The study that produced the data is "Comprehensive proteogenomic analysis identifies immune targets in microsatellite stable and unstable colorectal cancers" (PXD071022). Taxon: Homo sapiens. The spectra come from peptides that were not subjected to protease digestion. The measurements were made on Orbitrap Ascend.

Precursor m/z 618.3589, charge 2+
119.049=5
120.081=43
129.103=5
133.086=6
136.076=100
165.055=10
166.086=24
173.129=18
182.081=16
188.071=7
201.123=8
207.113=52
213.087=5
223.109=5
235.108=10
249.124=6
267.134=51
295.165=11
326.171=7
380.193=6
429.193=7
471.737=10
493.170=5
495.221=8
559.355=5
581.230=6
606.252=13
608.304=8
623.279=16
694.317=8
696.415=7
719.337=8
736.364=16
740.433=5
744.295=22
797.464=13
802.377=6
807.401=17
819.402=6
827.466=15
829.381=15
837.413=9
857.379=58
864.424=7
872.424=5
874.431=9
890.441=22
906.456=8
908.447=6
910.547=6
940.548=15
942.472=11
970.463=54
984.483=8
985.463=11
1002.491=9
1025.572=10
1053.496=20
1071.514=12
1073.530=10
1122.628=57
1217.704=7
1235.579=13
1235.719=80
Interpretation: LPDITHLRTGL
Probability: 0.90
Matched intensity: 17%; Bond coverage: 6 of 10; Source protein: Krueppel-like factor 5 (KLF5, Q13887); Protein positions: 140-150; Taxon: Homo sapiens; Residues whose order the peaks leave open: L7-L11
Peaks accounted for: 326.171 is b3; 559.355 is y5; 696.415 is y6; 797.464 is y7; 910.547 is y8; 1025.572 is y9; 1122.628 is y10; 1235.719 is prec
Another precursor seems to contribute: YAQDEHLITF, 2+, precursor 618.80. Ions: 166.086 is y1; 235.108 is b2; 267.134 is y2; 744.295 is b6; 857.379 is b7; 874.431 is y7; 970.463 is b8; 1002.491 is y8; 1071.514 is b9; 1073.530 is y9